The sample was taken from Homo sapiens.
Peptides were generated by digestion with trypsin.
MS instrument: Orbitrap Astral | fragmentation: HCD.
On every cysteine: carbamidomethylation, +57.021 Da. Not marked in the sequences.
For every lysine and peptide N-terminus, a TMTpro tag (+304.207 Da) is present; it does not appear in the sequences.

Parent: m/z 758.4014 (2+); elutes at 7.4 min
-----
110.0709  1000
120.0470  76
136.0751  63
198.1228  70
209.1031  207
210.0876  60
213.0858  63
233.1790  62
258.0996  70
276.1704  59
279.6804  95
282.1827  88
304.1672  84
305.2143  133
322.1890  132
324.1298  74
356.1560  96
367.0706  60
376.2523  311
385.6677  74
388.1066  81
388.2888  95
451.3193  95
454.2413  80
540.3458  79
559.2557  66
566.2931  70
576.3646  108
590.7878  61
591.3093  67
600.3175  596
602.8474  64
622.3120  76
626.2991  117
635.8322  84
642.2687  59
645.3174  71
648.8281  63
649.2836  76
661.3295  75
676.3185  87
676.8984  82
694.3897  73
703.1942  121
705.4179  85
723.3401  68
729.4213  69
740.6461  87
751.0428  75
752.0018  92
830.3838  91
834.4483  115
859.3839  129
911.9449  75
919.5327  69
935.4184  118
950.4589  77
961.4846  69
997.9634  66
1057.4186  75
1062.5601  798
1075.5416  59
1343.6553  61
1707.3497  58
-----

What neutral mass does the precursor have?
In daltons, 1514.788, from (m/z − 1.00728) × 2.

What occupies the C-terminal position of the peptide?
N, that is, asparagine.

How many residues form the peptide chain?
11 residues long.

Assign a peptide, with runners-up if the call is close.
AISEELDHALN, very strong, 99%

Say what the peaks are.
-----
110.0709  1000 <imm H>
120.0470  76 <n/a>
136.0751  63 <n/a>
198.1228  70 <n/a>
209.1031  207 <internal HA>
210.0876  60 <n/a>
213.0858  63 <n/a>
233.1790  62 <n/a>
258.0996  70 <n/a>
276.1704  59 <n/a>
279.6804  95 <n/a>
282.1827  88 <n/a>
304.1672  84 <n/a>
305.2143  133 <tag ion>
322.1890  132 <internal HAL>
324.1298  74 <internal DHA>
356.1560  96 <n/a>
367.0706  60 <n/a>
376.2523  311 <b1>
385.6677  74 <n/a>
388.1066  81 <n/a>
388.2888  95 <n/a>
451.3193  95 <n/a>
454.2413  80 <y4>
540.3458  79 <n/a>
559.2557  66 <n/a>
566.2931  70 <n/a>
576.3646  108 <b3>
590.7878  61 <n/a>
591.3093  67 <b8-H2O(2+)>
600.3175  596 <b8(2+)>
602.8474  64 <n/a>
622.3120  76 <n/a>
626.2991  117 <n/a>
635.8322  84 <b9(2+)>
642.2687  59 <n/a>
645.3174  71 <n/a>
648.8281  63 <n/a>
649.2836  76 <n/a>
661.3295  75 <n/a>
676.3185  87 <n/a>
676.8984  82 <n/a>
694.3897  73 <n/a>
703.1942  121 <n/a>
705.4179  85 <b4>
723.3401  68 <n/a>
729.4213  69 <n/a>
740.6461  87 <n/a>
751.0428  75 <n/a>
752.0018  92 <n/a>
830.3838  91 <n/a>
834.4483  115 <b5>
859.3839  129 <n/a>
911.9449  75 <n/a>
919.5327  69 <n/a>
935.4184  118 <n/a>
950.4589  77 <n/a>
961.4846  69 <n/a>
997.9634  66 <n/a>
1057.4186  75 <n/a>
1062.5601  798 <b7>
1075.5416  59 <n/a>
1343.6553  61 <n/a>
1707.3497  58 <n/a>
-----

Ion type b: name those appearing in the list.
b1, b3, b4, b5, b7, b8 and b9.

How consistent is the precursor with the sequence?
Error in ppm: -1.2 (calculated m/z 758.4023).

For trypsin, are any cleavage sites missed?
The peptide contains none.